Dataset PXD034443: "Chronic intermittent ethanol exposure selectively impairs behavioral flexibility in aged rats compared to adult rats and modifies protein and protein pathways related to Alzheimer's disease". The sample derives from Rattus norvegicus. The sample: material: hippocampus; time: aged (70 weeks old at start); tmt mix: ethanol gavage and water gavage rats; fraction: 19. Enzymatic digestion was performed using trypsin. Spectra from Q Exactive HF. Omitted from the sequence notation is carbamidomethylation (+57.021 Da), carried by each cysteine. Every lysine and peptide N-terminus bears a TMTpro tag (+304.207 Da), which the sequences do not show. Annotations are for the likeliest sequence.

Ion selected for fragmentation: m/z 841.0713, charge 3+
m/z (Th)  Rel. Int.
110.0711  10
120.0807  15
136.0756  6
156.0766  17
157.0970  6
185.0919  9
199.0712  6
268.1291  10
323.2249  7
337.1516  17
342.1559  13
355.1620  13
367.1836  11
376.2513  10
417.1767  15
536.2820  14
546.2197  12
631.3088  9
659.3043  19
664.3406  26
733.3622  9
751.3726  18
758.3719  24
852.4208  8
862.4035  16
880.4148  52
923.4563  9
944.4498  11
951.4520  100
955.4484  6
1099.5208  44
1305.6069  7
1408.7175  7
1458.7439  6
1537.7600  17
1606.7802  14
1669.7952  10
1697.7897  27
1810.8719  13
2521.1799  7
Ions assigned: {"110.0711": "imm. H", "120.0807": "imm. F", "156.0766": "y1", "157.0970": "internal PS-CO", "185.0919": "internal PS", "342.1559": "y2", "376.2513": "b1", "417.1767": "internal PGFD", "536.2820": "b2", "546.2197": "internal PGFDE", "659.3043": "internal PGFDEL", "664.3406": "b3", "733.3622": "b4-H2O", "751.3726": "b4", "852.4208": "a5", "862.4035": "b5-H2O", "880.4148": "b5", "923.4563": "a6", "951.4520": "b6", "1099.5208": "y9", "1305.6069": "b10-H2O"}
Leading candidate: ACQSEAPSTSVPGFDELVWH
Reliability: 90%
Modified residues: only the fixed ones; Elemental formula: C105[13C]7H166N26[15N]2O36S; Calculated monoisotopic mass: 2520.1916 Da; Mass error: +0.2 ppm; Explained intensity: 66%; Backbone bonds with an ion: 9 of 19; Stretches of unproven order: P7-V11, P12-V18